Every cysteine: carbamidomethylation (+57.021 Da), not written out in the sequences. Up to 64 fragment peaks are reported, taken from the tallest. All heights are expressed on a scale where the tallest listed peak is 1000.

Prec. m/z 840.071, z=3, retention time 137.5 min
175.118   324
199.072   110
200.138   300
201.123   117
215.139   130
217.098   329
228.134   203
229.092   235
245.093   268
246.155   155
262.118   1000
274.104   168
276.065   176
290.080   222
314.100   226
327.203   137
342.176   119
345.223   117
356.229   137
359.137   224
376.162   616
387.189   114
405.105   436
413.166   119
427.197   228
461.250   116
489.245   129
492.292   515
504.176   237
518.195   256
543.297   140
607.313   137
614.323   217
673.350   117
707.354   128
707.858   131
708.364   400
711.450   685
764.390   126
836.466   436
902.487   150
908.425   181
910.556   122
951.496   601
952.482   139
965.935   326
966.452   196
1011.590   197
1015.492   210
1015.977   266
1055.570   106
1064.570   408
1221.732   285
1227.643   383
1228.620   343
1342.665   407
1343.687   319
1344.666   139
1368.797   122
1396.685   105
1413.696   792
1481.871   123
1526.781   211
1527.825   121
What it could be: {"FNNLVDCEIADYLDKTDFVAR": "very strong"}
Mods: only the fixed ones | Share of listed intensity explained: 65% | Bond coverage: 18 of 20 | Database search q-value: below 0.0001 | Taxon: Cupriavidus metallidurans | Precursor neutral mass: 2517.191 Da | Residues whose order the peaks leave open: F1-N2, C7-E8
Fragment ions: {"y1": 175.118, "y2": 246.155, "y3": 345.223, "y4": 492.292, "y5": 607.313, "y6": 708.364, "y7": 836.466, "y8": 951.496, "y9": 1064.570, "y10": 1227.643, "y10++": 614.323, "y11": 1342.665, "y12": 1413.696, "y12++": 707.354, "y13": 1526.781, "y15++": 908.425, "y16++": 965.935, "y17++": 1015.492, "b2": 262.118, "b3": 376.162, "b4": 489.245, "y12-NH3": 1396.685, "b2-NH3": 245.093, "b3-NH3": 359.137, "a4": 461.250, "int. NL-CO": 200.138, "int. NL": 228.134, "int. NN": 229.092, "int. DC": 276.065, "int. CE": 290.080, "int. NLV": 327.203, "int. NNL": 342.176, "int. DCE": 405.105, "int. VDCE": 504.176, "y12++ M+1": 707.858}

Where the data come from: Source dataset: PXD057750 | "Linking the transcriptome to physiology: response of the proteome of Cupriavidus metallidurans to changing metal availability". Organism: Cupriavidus metallidurans CH34. Sample details: medium: Tris-buffered mineral salt medium with sodium gluconate. Enzyme: trypsin. Spectra were acquired by HCD fragmentation; the instrument was Orbitrap Exploris 480.